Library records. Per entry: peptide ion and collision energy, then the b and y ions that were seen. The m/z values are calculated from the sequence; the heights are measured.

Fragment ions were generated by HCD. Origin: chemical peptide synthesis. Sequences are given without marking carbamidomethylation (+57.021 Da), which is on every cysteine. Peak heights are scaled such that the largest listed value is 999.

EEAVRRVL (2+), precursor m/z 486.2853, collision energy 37
132.102 / 301 (y1)
231.170 / 63 (y2)
259.092 / 507 (b2)
321.724 / 79 (y5++)
330.130 / 159 (b3)
357.243 / 999 (y6++)
371.204 / 904 (b6++)
387.271 / 333 (y3)
420.738 / 761 (b7++)
421.764 / 602 (y7++)
585.299 / 79 (b5)
713.478 / 63 (y6)

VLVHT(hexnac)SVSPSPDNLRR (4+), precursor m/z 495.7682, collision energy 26
175.119 / 90 (y1)
213.160 / 699 (b2)
279.677 / 330 (y4++)
312.228 / 90 (b3)
318.842 / 60 (y8+++)
347.853 / 70 (y9+++)
377.211 / 20 (b5++)
385.717 / 120 (y6++)
429.233 / 30 (y7++)
449.287 / 350 (b4)
477.759 / 470 (y8++)
521.275 / 420 (y9++)
556.948 / 30 (y13+++)
558.347 / 30 (y4)
570.810 / 280 (y10++)
589.971 / 80 (y14+++)
614.326 / 999 (y11++)
766.389 / 20 (y12++)
840.446 / 30 (b6)

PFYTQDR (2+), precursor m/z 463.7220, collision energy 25
175.119 / 100 (y1)
245.128 / 330 (b2)
290.146 / 10 (y2)
408.192 / 60 (b3)
415.196 / 10 (y6++)
418.204 / 50 (y3)
509.239 / 10 (b4)
519.252 / 250 (y4)
682.315 / 999 (y5)
752.325 / 20 (b6)
829.384 / 539 (y6)

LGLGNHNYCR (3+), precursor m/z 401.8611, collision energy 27
171.113 / 120 (b2)
175.119 / 40 (y1)
335.150 / 40 (y2)
375.161 / 160 (y5++)
432.182 / 70 (y6++)
460.693 / 320 (y7++)
498.213 / 80 (y3)
517.235 / 280 (y8++)
545.746 / 999 (y9++)
612.256 / 180 (y4)
749.315 / 70 (y5)
863.358 / 10 (y6)
920.379 / 60 (y7)

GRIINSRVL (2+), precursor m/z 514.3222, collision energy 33
132.102 / 176 (y1)
214.130 / 323 (b2)
231.170 / 176 (y2)
327.214 / 59 (b3)
387.271 / 29 (y3)
399.241 / 999 (b7++)
440.298 / 235 (b4)
448.775 / 147 (b8++)
474.303 / 147 (y4)
485.811 / 88 (y8++)
554.341 / 235 (b5)
588.346 / 676 (y5)
641.373 / 118 (b6)
701.430 / 823 (y6)
814.515 / 764 (y7)

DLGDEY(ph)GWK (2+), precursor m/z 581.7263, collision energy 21
147.113 / 100 (y1)
229.118 / 500 (b2)
286.140 / 80 (b3)
390.214 / 30 (y3)
401.167 / 60 (b4)
467.671 / 120 (y7++)
524.213 / 30 (y8++)
633.243 / 70 (y4)
762.286 / 90 (y5)
877.313 / 120 (y6)
934.334 / 999 (y7)

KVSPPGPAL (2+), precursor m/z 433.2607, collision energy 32
132.102 / 180 (y1)
203.139 / 10 (y2)
228.171 / 50 (b2)
255.158 / 10 (b5++)
283.668 / 20 (b6++)
300.192 / 120 (y3)
315.203 / 100 (b3)
332.195 / 90 (b7++)
357.213 / 40 (y4)
412.255 / 40 (b4)
454.266 / 130 (y5)
551.319 / 300 (y6)
566.330 / 999 (b6)
638.351 / 20 (y7)
734.420 / 190 (b8)

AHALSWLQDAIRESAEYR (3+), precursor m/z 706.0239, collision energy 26
175.119 / 30 (y1)
209.103 / 480 (b2)
280.140 / 280 (b3)
338.182 / 120 (y2)
393.224 / 100 (b4)
480.257 / 50 (b5)
547.783 / 80 (y9++)
605.297 / 30 (y10++)
666.336 / 30 (b6)
669.326 / 40 (y11++)
725.868 / 90 (y12++)
779.420 / 20 (b7)
818.908 / 160 (y13++)
862.424 / 390 (y14++)
889.945 / 80 (b16++)
918.966 / 390 (y15++)
954.484 / 999 (y16++)
1022.505 / 20 (b9)